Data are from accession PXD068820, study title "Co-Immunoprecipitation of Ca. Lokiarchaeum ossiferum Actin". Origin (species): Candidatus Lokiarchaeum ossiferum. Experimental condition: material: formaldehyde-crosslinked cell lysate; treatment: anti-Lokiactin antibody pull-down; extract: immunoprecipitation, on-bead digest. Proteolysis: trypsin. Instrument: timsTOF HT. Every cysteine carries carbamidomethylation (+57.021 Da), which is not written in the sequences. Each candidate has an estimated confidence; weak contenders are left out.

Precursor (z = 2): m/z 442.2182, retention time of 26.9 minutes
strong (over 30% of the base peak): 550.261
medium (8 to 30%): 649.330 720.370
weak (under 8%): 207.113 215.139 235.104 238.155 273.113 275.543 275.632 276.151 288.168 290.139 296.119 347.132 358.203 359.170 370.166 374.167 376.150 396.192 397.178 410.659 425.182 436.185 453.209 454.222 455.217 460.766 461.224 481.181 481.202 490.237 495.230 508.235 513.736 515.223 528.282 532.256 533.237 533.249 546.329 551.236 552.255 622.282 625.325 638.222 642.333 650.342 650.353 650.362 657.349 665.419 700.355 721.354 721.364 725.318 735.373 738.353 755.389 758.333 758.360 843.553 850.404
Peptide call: YAVPYDR, strong, 95%
Calculated monoisotopic mass: 882.4236 Da; Error: -1.9 ppm; Intensity explained: 67%; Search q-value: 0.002; From protein: glycine dehydrogenase (aminomethyl-transferring) (NEF87_002433, A0ABY6HRK8); Precursor neutral mass: 882.422 Da; Order taken from the database: Y5-R7
Peak assignments: 207.113 a2+, 235.104 b2+, 275.632 y4++, 376.150 PYD internal, 436.185 y3-NH3+, 453.209 y3+, 532.256 y4-H2O+, 533.237 y4-NH3+, 550.261 y4+, 649.330 y5+, 720.370 y6+